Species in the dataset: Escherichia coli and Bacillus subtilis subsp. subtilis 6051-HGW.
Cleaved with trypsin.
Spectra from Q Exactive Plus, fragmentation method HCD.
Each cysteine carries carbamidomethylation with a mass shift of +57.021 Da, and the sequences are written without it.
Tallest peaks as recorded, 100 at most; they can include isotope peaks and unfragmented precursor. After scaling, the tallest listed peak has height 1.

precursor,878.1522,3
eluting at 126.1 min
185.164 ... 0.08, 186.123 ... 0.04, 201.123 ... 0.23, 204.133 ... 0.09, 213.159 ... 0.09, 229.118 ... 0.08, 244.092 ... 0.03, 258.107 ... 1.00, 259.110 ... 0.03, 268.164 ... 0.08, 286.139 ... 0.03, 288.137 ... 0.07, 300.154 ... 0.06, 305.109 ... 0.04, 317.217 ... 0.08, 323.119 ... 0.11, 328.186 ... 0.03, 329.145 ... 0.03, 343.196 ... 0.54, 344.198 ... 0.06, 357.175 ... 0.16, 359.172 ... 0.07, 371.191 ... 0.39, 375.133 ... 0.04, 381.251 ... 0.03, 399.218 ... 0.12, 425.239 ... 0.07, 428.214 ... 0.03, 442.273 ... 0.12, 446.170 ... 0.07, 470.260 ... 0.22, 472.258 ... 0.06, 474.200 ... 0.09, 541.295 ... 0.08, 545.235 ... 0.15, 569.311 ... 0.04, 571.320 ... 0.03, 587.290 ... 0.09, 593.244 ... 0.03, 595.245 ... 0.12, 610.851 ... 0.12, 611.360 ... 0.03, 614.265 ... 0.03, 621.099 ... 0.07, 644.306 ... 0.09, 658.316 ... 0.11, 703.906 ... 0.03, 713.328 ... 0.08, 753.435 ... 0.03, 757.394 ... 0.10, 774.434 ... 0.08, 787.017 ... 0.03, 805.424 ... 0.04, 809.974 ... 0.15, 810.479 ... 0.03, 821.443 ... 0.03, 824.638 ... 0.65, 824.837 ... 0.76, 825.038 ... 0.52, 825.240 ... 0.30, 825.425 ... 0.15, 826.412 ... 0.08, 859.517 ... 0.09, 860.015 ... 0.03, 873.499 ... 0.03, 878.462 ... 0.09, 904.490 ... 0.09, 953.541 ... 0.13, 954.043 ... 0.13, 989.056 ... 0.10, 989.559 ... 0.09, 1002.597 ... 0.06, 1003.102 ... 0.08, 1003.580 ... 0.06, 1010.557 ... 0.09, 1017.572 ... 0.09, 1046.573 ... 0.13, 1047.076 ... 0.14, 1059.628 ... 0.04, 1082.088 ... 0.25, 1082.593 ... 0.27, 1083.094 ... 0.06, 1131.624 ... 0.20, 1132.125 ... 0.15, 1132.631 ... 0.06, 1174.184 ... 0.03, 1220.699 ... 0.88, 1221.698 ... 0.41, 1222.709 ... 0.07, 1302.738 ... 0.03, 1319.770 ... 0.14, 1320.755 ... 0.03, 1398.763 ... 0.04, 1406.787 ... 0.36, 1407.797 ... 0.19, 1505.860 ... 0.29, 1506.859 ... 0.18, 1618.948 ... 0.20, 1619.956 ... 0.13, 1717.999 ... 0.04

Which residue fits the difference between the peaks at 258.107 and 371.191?
Peak-to-peak difference 113.084; matches leucine or isoleucine (L/I), residue mass 113.084.

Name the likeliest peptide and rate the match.
AADIVADAGMVIVSVPIHVTEQVIGK
Certainty: confident, 99%

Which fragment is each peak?
b3 (258.107), y11 (1220.699), a4 (343.196), y11+i (1221.698), b4 (371.191), y13 (1406.787), y14 (1505.860), y21^2+i (1082.593), y21^2 (1082.088), int. VT (201.123), b5 (470.260), y15 (1618.948), y22^2 (1131.624), y13+i (1407.797), y14+i (1506.859), int. EQV (357.175), y22^2+i (1132.125), y15^2 (809.974), y20^2+i (1047.076), y12 (1319.770), y15+i (1619.956), y20^2 (1046.573), y18^2+i (954.043), y18^2 (953.541), y11^2 (610.851), y19^2 (989.056), y2 (204.133), int. IV (213.159), y19^2+i (989.559), y9 (1010.557), y16^2 (859.517), y7 (774.434), int. IV-CO (185.164), b6 (541.295), int. DI (229.118), y3 (317.217), int. AGMV (359.172), y11+2i (1222.709), int. GMV (288.137), int. ADI (300.154), y21^2+2i (1083.094), y22^2+2i (1132.631), int. MVI (344.198), int. DAGM (375.133), y16 (1717.999), y2-H2O (186.123), int. DIV (328.186), y13^2 (703.906), y14^2 (753.435), int. DAG (244.092), y12-NH3 (1302.738), int. VAD (286.139), b3+i (259.110), y16^2+i (860.015), y15^2+i (810.479), y8 (873.499)